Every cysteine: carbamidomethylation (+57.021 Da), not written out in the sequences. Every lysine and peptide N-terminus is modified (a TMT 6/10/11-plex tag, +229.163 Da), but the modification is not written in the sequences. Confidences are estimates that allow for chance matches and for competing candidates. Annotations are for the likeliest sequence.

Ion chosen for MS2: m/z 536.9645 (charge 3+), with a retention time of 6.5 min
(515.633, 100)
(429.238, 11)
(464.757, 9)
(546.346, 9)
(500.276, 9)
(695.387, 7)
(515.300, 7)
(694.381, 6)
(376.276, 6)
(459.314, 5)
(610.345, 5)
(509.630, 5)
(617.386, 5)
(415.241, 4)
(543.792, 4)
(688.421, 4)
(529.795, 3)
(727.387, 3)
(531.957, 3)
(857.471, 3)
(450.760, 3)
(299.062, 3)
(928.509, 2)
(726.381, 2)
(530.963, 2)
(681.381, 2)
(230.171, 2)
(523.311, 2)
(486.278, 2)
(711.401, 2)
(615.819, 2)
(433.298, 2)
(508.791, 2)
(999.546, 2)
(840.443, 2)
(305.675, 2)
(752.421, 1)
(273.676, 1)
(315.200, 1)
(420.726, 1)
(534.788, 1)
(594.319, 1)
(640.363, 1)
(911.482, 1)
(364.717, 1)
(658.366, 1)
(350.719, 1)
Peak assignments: 376.276 y1+ +K | 523.311 y2+ +M[Oxidation] | 610.345 y3+ +S | 305.675 y3++ | 681.381 y4+ +A | 752.421 y5+ +A | 364.717 b5++ | 857.471 b6+ +E | 429.238 b6++ | 928.509 b7+ +A | 464.757 b7++ | 999.546 b8+ +A | 500.276 b8++ | 543.792 b9++ +S | 459.314 y2-CH4SO+ | 546.346 y3-CH4SO+ | 273.676 y3-CH4SO++ | 617.386 y4-CH4SO+ | 688.421 y5-CH4SO+ | 640.363 b4-NH3+ | 711.401 b5-NH3+ | 840.443 b6-NH3+ | 420.726 b6-NH3++ | 911.482 b7-NH3+ | 534.788 b9-H2O++ | 515.633 prec-CH4SO+++ | 530.963 prec-H2O+++ | 230.171 cleaved tag
Hits:
1. RPSSAEAASM[Oxidation]K (prob. 99%)
Chemical formula: C61[13C]8H119N17[15N]2O22S; Intensity explained: 77%; Backbone bonds with an ion: 6 of 10; Protein: BTB domain-containing protein (CHLRE_03g174200v5, A0A2K3DX97); Position in protein: 354-364

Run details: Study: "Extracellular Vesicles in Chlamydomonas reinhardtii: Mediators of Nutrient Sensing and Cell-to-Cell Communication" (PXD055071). Biological source: Chlamydomonas reinhardtii. Experimental condition: material: extracellular vesicles from culture medium. Digestion enzyme: trypsin. Which instrument and fragmentation? Orbitrap Fusion and HCD.